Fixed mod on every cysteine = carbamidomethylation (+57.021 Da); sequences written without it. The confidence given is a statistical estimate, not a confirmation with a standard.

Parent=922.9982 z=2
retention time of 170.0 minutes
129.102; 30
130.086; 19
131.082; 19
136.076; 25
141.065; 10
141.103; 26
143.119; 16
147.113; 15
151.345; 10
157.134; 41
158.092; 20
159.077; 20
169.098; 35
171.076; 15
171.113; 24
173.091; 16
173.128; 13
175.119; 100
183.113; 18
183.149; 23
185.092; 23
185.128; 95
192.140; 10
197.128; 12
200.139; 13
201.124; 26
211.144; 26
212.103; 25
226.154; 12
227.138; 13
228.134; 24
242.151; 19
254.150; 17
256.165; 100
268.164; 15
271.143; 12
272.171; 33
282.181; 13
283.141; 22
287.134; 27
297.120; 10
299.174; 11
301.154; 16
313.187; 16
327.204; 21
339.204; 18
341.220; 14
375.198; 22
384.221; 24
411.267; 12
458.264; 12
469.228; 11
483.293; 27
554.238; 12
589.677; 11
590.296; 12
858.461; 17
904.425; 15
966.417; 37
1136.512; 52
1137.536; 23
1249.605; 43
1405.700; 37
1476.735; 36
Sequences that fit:
1. LAAIAGVLGLGEFEEAER (confidence 0.99)
Formula: C82H133N21O27; Calculated monoisotopic mass: 1843.9680 Da; Intensity explained: 46%; Source protein: Heterokaryon incompatibility domain-containing protein (CHLRE_05g245700v5, A0A2K3DS63); Position in protein: 569-586; Protein's organism: Chlamydomonas reinhardtii; Measured neutral mass: 1843.982 Da
Peak annotations:
129.102; 30 none
130.086; 19 none
131.082; 19 none
136.076; 25 none
141.065; 10 none
141.103; 26 none
143.119; 16 none
147.113; 15 none
151.345; 10 none
157.134; 41 a2
158.092; 20 y1-17
159.077; 20 none
169.098; 35 none
171.076; 15 none
171.113; 24 none
173.091; 16 none
173.128; 13 none
175.119; 100 y1
183.113; 18 none
183.149; 23 none
185.092; 23 none
185.128; 95 b2
192.140; 10 none
197.128; 12 none
200.139; 13 none
201.124; 26 none
211.144; 26 none
212.103; 25 none
226.154; 12 none
227.138; 13 none
228.134; 24 int. AGV
242.151; 19 int. IAG
254.150; 17 none
256.165; 100 b3
268.164; 15 none
271.143; 12 none
272.171; 33 none
282.181; 13 none
283.141; 22 none
287.134; 27 y2-17
297.120; 10 none
299.174; 11 none
301.154; 16 none
313.187; 16 int. AIAG
327.204; 21 int. AAIA
339.204; 18 none
341.220; 14 int. IAGV
375.198; 22 y3
384.221; 24 none
411.267; 12 none
458.264; 12 none
469.228; 11 none
483.293; 27 none
554.238; 12 none
589.677; 11 none
590.296; 12 none
858.461; 17 none
904.425; 15 none
966.417; 37 y8
1136.512; 52 y10
1137.536; 23 none
1249.605; 43 y11
1405.700; 37 y13
1476.735; 36 y14

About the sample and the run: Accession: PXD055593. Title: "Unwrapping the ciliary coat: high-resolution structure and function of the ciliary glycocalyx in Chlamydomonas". The sample analysed here came from Chlamydomonas reinhardtii. Recorded for this sample: strain: M32; genotype: wild type; material: isolated cilia. The digesting enzyme was trypsin. Instrument: Q Exactive HF (fragmentation by HCD).